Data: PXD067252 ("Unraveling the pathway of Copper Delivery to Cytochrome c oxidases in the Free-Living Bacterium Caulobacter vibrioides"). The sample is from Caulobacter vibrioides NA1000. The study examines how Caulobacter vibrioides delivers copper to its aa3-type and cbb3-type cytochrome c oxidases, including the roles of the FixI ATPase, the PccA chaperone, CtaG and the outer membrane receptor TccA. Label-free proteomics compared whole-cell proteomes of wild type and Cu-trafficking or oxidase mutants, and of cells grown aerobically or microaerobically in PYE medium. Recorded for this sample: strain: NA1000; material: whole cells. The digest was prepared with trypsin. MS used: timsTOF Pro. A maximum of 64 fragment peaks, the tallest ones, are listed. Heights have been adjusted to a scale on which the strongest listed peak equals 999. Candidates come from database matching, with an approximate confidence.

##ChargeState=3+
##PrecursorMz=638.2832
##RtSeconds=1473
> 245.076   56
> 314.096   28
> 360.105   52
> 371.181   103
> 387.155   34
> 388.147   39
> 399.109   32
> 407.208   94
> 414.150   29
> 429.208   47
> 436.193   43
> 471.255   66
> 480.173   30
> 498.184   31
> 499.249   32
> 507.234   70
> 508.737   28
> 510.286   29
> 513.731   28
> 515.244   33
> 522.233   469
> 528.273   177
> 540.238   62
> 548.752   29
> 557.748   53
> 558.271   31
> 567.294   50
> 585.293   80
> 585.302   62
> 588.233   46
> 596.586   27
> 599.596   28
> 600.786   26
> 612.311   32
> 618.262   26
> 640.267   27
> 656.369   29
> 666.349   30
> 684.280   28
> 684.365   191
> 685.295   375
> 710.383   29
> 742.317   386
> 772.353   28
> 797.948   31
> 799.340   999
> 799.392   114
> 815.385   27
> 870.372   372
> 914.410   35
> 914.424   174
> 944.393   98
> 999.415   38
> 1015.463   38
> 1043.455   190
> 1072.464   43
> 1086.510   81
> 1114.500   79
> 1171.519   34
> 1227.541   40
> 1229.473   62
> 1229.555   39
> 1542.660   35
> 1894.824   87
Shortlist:
* GKADGVGVDDEAGGYDMTR, probability 99%
Formula: C77H121N23O32S; Calculated monoisotopic mass: 1911.8269 Da; Explained intensity: 74%; Bond coverage: 12 of 18; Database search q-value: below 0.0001; Neutral mass: 1911.828 Da; Residues whose order the peaks leave open: G1-G5, M17-R19
Matched peaks:
- 245.076: DE internal
- 360.105: DDE internal
- 407.208: y3
- 429.208: b5
- 522.233: y4
- 528.273: b6
- 548.752: b12-H2O++
- 557.748: b12++
- 567.294: b7-H2O
- 585.302: b7
- 656.369: a8
- 666.349: b8-H2O
- 684.280: y13-H2O++
- 684.365: b8
- 685.295: y5
- 742.317: y6
- 799.340: y7
- 799.392: b9
- 870.372: y8
- 914.424: b10
- 999.415: y9
- 1015.463: a11
- 1043.455: b11
- 1086.510: a12
- 1114.500: b12
- 1171.519: b13
- 1229.473: y11